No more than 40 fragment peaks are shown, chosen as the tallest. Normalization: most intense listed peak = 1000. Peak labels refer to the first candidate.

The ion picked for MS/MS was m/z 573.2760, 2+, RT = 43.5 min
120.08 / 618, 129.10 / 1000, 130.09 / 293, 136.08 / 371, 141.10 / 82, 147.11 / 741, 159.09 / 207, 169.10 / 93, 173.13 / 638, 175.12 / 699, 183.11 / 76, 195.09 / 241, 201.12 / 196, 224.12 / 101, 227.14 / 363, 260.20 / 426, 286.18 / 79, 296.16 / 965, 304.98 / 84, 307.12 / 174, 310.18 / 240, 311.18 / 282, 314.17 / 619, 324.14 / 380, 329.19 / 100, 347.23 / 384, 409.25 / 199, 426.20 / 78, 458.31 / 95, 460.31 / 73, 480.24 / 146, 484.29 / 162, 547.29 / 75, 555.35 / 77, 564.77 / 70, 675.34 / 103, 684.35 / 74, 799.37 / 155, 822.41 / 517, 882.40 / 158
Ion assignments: {"y1": 175.12, "y5": 547.29, "y6": 675.34, "y7": 822.41, "y8^2": 480.24, "b2": 324.14, "prec-17^2": 564.77, "immonium F": 120.08, "immonium W": 159.09}
Proposed peptide: WHFQGSLDR [0.99]
PTMs: none; Calculated mass: 1144.5414 Da; Backbone bonds with an ion: 5 of 8; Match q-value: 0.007; Neutral mass: 1144.537 Da; Residues whose order the peaks leave open: G5-D8

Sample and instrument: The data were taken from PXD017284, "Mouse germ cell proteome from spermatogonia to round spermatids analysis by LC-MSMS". Source species: Mus musculus. Conditions of this sample: material: male germ cells; fraction: fraction 3. Peptides were produced with trypsin as the protease. Mass spectrometer: Q Exactive HF. Fragmentation method: HCD.